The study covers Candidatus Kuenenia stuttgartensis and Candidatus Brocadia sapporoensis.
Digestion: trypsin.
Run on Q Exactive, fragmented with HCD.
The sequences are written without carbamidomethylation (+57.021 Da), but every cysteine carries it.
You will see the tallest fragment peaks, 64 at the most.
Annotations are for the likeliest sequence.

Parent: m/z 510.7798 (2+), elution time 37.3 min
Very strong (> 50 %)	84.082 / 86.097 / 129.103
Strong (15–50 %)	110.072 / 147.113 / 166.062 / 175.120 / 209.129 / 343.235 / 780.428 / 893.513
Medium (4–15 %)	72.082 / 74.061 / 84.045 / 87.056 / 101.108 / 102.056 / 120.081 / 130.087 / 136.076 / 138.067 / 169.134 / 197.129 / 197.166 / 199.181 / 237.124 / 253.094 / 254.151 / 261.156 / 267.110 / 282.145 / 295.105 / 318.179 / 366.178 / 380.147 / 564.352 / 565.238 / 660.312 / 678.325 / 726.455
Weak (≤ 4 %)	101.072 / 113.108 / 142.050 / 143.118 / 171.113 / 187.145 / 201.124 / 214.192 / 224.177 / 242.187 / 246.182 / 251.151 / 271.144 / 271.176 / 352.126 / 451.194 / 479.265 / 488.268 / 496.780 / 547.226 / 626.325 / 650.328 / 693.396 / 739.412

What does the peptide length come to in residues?
Peptide length = 9 residues.

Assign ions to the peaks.
147.113 y1; 246.182 y2; 343.235 y3; 726.455 y7; 166.062 b1; 295.105 b2; 352.126 b3; 451.194 b4; 565.238 b5; 678.325 b6; 129.103 y1-H2O; 130.087 y1-NH3; 547.226 b5-H2O; 660.312 b6-H2O; 138.067 a1; 267.110 a2; 650.328 a6; 271.144 int. GVN; 72.082 Imm-V; 84.045 Imm-E-H2O; 84.082 Imm-K-NH3; 86.097 Imm-L/I; 87.056 Imm-N; 101.108 Imm-K; 102.056 Imm-E; 110.072 Imm-H

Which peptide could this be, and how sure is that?
[Formyl]-HEGVNLPVK
Probability: 90%

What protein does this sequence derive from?
Cytochrome c (kuste4313, Q1Q4Z1, Kuenenia stuttgartiensis), residues 60 to 68; the same sequence is also encoded elsewhere (other genes: 2).

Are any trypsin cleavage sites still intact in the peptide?
It has none.

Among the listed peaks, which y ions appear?
y1, y2, y3 and y7.